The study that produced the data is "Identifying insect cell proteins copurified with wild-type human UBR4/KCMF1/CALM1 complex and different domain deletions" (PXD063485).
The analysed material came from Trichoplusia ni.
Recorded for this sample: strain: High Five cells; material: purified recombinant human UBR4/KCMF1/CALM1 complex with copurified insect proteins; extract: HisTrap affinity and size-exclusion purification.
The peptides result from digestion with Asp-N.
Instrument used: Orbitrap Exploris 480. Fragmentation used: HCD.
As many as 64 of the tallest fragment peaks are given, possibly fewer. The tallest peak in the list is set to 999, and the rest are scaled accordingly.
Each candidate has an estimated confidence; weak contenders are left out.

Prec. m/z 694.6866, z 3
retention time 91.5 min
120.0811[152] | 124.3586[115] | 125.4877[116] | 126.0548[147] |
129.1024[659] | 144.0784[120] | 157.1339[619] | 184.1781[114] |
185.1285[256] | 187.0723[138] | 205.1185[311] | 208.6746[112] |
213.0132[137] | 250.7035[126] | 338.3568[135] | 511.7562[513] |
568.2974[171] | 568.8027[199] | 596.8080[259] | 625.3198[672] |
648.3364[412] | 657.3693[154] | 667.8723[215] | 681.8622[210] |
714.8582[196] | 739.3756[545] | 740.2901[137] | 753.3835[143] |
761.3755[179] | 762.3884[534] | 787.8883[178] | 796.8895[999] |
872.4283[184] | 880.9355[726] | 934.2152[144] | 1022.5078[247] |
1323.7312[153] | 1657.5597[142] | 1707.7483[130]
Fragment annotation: 187.0723 is b2, 205.1185 is y2, 511.7562 is b10^2, 568.2974 is b11^2, 568.8027 is b11^2 M+1, 596.8080 is b12^2, 625.3198 is b13^2, 681.8622 is b14^2, 739.3756 is b15^2, 787.8883 is b16-H2O^2, 796.8895 is b16^2, 880.9355 is b18-H2O^2, 1022.5078 is b10
Peptide call: DARGGHVSLELGGLDDVSVVS (prob. 0.90)
Mods: none; Matched intensity: 48%; Bond coverage: 9 of 20; Protein match: Golgi-specific brefeldin A-resistance guanine nucleotide exchange factor 1 (LOC113503891, A0A7E5WNB1); Species: Trichoplusia ni; Measured neutral mass: 2081.038 Da; Order not shown by the fragments: D1-A2, R3-E10, V17-V19, V20-S21